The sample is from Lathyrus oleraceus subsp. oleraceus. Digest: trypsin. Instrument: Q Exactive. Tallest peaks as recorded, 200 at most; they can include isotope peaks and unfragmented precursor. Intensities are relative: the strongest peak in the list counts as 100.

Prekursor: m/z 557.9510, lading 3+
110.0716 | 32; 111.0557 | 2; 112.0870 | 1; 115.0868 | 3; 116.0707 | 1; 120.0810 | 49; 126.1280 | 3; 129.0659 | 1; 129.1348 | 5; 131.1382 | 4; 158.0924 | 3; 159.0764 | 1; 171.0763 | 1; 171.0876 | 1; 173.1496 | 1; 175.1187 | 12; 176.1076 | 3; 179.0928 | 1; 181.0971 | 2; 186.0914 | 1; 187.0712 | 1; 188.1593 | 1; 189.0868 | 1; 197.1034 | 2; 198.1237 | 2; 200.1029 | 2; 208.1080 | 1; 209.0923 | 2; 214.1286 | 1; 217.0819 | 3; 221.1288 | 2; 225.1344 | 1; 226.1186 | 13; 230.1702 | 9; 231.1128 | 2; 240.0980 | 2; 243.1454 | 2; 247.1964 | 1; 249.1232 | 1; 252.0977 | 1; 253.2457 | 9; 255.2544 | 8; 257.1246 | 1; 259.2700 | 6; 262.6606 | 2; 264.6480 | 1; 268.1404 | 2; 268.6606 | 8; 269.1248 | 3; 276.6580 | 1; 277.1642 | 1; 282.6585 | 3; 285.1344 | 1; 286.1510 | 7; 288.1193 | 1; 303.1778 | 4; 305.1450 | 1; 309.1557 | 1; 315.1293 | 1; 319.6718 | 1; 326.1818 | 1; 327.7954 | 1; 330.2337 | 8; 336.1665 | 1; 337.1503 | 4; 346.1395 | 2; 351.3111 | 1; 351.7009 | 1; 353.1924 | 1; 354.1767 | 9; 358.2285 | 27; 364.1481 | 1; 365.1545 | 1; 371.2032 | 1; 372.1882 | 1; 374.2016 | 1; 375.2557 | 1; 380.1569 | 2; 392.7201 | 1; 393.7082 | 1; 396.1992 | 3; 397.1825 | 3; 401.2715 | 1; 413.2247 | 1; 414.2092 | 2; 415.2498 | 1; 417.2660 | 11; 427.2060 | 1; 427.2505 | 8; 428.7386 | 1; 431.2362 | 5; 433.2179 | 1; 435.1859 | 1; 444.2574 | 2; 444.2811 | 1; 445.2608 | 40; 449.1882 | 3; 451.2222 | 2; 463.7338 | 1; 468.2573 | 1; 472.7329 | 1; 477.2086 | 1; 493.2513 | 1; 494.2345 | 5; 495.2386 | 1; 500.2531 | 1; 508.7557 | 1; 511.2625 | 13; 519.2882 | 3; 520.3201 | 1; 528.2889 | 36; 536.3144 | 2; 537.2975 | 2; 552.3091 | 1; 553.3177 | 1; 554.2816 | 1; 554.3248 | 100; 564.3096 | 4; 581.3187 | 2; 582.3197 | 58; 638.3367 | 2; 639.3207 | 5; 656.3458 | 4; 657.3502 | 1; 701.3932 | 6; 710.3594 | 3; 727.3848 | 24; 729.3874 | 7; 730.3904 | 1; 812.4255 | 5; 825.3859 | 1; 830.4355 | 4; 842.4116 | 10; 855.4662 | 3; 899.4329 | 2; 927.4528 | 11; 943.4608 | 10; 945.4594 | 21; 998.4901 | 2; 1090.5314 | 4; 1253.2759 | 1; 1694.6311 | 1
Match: (+229.16)-QSHFTDAQPQQR
Probability correct: 99%
Mods: a TMT 6/10/11-plex tag on the N-terminus | Chemical formula: C68[13C]4H111N22[15N]O23 | Precursor mass error: -1.0 ppm | Intensity explained: 81% | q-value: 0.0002 | From protein: Cupin type-1 domain-containing protein (KIW84_055587, A0A9D4WZ10) | Residues: 434-445 | Taxon: Pisum sativum
Assignments: 175.1187 = y1, 303.1778 = y2, 431.2362 = y3, 528.2889 = y4, 264.6480 = y4++, 656.3458 = y5, 727.3848 = y6, 842.4116 = y7, 943.4608 = y8, 1090.5314 = y9, 358.2285 = b1, 445.2608 = b2, 582.3197 = b3, 729.3874 = b4, 830.4355 = b5, 945.4594 = b6, 508.7557 = b7++, 158.0924 = y1-NH3, 286.1510 = y2-NH3, 413.2247 = y3-H2O, 414.2092 = y3-NH3, 511.2625 = y4-NH3, 639.3207 = y5-NH3, 710.3594 = y6-NH3, 825.3859 = y7-NH3, 427.2505 = b2-H2O, 564.3096 = b3-H2O, 282.6585 = b3-H2O++, 812.4255 = b5-H2O, 927.4528 = b6-H2O, 998.4901 = b7-H2O, 330.2337 = a1, 417.2660 = a2, 554.3248 = a3, 701.3932 = a4, 159.0764 = internal DA-CO, 187.0712 = internal DA, 189.0868 = internal TD-CO, 198.1237 = internal QP-CO, 200.1029 = internal AQ, 217.0819 = internal TD, 221.1288 = internal FT-CO, 226.1186 = internal QP, 231.1128 = internal FT-H2O, 249.1232 = internal FT, 257.1246 = internal QQ, 285.1344 = internal HF, 288.1193 = internal TDA, 315.1293 = internal DAQ, 346.1395 = internal FTD-H2O, 354.1767 = internal QPQ, 364.1481 = internal FTD, 435.1859 = internal FTDA, 110.0716 = Imm-H, 112.0870 = Imm-R-NH3, 120.0810 = Imm-F, 230.1702 = intact tag, 126.1280 = reporter, 129.1348 = reporter, 131.1382 = reporter, 365.1545 = internal FTD 13C, 657.3502 = y5 13C, 730.3904 = b4 13C